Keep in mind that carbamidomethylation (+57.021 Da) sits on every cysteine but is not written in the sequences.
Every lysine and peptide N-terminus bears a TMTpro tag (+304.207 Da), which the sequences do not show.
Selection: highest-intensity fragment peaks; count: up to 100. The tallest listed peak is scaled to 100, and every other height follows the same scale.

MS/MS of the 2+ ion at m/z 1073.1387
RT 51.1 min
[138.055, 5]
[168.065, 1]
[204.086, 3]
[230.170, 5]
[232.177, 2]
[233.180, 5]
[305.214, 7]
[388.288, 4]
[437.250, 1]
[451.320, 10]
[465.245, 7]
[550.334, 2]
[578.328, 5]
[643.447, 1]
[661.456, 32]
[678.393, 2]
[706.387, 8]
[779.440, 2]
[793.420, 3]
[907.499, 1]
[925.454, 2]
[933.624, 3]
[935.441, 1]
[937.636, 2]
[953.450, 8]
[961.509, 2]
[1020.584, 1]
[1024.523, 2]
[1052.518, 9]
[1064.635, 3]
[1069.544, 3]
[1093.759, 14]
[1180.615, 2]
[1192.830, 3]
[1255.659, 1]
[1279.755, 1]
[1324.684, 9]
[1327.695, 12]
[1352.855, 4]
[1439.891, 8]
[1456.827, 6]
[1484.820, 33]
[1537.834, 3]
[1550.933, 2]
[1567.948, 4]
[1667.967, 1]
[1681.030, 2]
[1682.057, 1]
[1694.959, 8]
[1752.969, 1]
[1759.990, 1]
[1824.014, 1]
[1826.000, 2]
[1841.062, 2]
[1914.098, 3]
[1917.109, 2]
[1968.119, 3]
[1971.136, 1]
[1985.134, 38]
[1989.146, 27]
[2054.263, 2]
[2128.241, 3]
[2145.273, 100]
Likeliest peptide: CLQSCVKPLK
ID confidence: 0.99
PTMs: only the fixed ones
Elemental formula: C76[13C]21H168N18[15N]6O24S2
Mass error: -0.1 ppm
Taxon: Rattus norvegicus
Order not shown by the fragments: P8-L9
Peak identities:
305.214 whole tag
437.250 a1+
451.320 y1+
465.245 b1+
550.334 a2+
578.328 b2+
643.447 y3-H2O+
661.456 y3+
678.393 a3+
706.387 b3+
779.440 int SCVK
793.420 b4+
925.454 a5+
935.441 b5-H2O+
953.450 b5+
1024.523 a6+
1052.518 b6+
1093.759 y4+
1192.830 y5+
1352.855 y6+
1439.891 y7+
1456.827 a7+
1484.820 b7+
1550.933 y8-NH3+
1567.948 y8+
1681.030 y9+
1694.959 b9+
2145.273 prec+

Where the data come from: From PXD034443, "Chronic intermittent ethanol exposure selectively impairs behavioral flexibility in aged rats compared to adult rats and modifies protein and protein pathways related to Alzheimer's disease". In terms of species, the sample is from Rattus norvegicus. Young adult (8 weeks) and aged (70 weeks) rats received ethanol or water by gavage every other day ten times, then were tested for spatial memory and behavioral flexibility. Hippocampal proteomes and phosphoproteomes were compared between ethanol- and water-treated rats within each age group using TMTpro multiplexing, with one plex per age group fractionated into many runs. Hippocampus homogenized in 8 M urea/HEPES by sonication, reduced with TCEP, alkylated with iodoacetamide, trypsin digested; TMTpro labelled, fractionated, phosphopeptides enriched for phospho runs; analysed on Q Exactive HF. The sample: material: hippocampus; time: aged (70 weeks old at start); tmt mix: ethanol gavage and water gavage rats; fraction: 19. The digestion used trypsin. The instrument was Q Exactive HF.